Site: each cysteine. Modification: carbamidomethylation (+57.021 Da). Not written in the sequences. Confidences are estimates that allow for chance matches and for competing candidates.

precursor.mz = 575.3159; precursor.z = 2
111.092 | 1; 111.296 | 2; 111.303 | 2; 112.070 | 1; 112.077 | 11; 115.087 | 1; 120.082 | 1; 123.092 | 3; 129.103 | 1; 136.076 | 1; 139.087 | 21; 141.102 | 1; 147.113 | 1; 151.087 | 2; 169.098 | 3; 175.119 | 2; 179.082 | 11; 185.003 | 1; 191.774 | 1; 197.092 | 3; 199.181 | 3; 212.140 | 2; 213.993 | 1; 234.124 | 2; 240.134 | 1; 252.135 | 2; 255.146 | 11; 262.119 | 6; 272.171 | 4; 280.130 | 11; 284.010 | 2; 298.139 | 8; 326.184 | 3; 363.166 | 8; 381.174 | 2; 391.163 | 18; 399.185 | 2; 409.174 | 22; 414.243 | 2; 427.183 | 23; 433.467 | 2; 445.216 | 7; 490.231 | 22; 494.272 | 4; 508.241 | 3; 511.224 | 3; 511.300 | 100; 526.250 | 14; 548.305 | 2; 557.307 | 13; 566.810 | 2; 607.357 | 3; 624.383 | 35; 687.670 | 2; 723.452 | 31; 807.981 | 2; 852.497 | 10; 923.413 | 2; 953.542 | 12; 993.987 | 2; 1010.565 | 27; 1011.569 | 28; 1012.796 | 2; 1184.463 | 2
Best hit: [Acetyl]-PGTEVIPAAPR
Est. probability: 99%
Modified residues: acetylation on the N-terminus; Formula: C51H84N14O16; Matched intensity: 72%; Bonds covered: 9 of 10; Source protein: FLYWCH family member 2 (FLYWCH2, Q96CP2); Protein positions: 24-34; Organism: Homo sapiens; Neutral mass: 1148.617 Da; Order taken from the database: none
Peaks accounted for: 511.300: y5, 624.383: y6, 723.452: y7, 1011.569: y10 13C, 1010.565: y10, 427.183: b4, 409.174: b4-H2O, 526.250: b5, 953.542: y9, 112.077: a1, 255.146: y2-NH3, 280.130: b3-H2O, 179.082: b2-H2O, 852.497: y8, 298.139: b3, 272.171: y2, 494.272: y5-NH3, 197.092: b2, 508.241: b5-H2O, 169.098: a2, 607.357: y6-NH3, 326.184: y3-NH3, 399.185: a4, 175.119: y1, 414.243: y4, 566.810: parent-NH3^2, 240.134: PAA internal

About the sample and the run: Taxonomy: Homo sapiens. Peptides were generated by digestion with trypsin. The data were collected using HCD fragmentation.